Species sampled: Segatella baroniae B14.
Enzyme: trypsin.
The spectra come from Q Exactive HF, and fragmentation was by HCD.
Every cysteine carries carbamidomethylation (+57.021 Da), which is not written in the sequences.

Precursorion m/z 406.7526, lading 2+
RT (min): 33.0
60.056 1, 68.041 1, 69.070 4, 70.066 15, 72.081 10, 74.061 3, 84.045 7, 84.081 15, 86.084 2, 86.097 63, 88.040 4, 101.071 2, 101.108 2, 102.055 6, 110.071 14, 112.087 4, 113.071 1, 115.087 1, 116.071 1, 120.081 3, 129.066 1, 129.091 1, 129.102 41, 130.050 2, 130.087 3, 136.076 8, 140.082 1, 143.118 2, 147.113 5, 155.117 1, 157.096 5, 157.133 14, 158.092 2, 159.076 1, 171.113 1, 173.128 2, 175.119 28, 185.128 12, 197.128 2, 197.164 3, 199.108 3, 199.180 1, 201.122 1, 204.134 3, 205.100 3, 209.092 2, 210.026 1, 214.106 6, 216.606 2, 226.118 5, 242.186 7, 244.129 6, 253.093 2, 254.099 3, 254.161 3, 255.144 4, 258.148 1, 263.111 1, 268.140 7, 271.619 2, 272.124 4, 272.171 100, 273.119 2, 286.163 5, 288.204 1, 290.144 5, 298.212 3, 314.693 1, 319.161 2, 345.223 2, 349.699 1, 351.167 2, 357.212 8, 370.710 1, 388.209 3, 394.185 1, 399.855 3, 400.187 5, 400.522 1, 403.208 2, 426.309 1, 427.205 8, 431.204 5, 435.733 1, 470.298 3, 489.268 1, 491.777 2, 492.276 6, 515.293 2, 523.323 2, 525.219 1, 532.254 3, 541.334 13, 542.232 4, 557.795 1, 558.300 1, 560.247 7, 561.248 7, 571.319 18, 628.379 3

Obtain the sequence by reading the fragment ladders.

Precursor m/z = 406.7526, charge = 2+, neutral mass = 811.491 Da.

Take water plus a proton (19.018) as the start and read the y series from the C-terminus:
y1 175.119: +156.101 = R
y2 272.171: +97.052 = P
y4 515.293: +243.122 = a gap consistent with D + K, or R + S
y5 628.379: +113.086 = L/I
From the final y ion to the full peptide (MH+): 184.12 = a gap consistent with A + L/I

The b series goes from the N-terminus, and its starting value is a proton (1.007):
b2 185.128: +184.121 = a gap consistent with A + L/I
b3 298.212: +113.084 = L/I
b4 426.309: +128.097 = K
b5 541.334: +115.025 = D
The last b ion falls 253.15 short of MH+ minus water, which corresponds to a gap consistent with P + R

Result: (184.121 Da)LKDPR, incomplete where a mass is shown. I and L are not distinguished.

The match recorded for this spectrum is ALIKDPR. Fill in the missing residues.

The gap of 184.121 is AL, calculated 184.121.
Whole peptide: calculated 811.492 Da, measured 811.491.

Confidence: 0.90
Assigned peaks: 70.066 is imm P, 84.081 is imm K-NH3, 86.097 is imm L/I, 88.040 is imm D, 101.108 is imm K, 112.087 is imm R-NH3, 157.133 is a2, 158.092 is y1-NH3, 175.119 is y1, 185.128 is b2, 242.186 is internal IK, 244.129 is internal KD, 254.161 is y2-H2O, 255.144 is y2-NH3, 258.148 is y4^2, 272.171 is y2, 298.212 is b3, 314.693 is y5^2, 357.212 is internal IKD, 426.309 is b4, 470.298 is internal LIKD, 515.293 is y4, 523.323 is b5-H2O, 541.334 is b5, 628.379 is y5